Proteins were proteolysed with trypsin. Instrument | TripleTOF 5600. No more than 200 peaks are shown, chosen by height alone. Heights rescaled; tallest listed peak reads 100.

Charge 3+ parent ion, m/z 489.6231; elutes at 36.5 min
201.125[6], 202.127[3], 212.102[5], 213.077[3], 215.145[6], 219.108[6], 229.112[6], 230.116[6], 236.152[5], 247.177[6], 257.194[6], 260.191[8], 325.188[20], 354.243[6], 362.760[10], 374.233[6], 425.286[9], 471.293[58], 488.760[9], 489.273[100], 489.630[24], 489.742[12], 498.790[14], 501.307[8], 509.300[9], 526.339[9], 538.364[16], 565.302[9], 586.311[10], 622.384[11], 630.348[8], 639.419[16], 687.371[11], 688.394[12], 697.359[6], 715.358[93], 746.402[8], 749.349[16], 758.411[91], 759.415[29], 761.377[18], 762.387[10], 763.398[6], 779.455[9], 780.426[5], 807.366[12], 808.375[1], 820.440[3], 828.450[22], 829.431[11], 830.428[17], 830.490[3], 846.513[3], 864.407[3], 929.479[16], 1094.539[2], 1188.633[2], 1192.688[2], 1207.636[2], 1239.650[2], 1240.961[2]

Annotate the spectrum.
y6 (715.358), y4 (471.293), y7 (828.450), int(PNI) (325.188), b6 (639.419), y8 (929.479), b5 (538.364), b9^2 (498.790), b6-NH3 (622.384), y5 (586.311), b4 (425.286), y2 (260.191), b2 (257.194), y3 (374.233), b3 (354.243), y6-H2O (697.359), int(PN) (212.102), y4^2 (236.152)

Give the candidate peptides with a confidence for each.
KKPAITLEDPNIK (99%)

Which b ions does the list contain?
b2, b3, b4, b5, b6 and b9.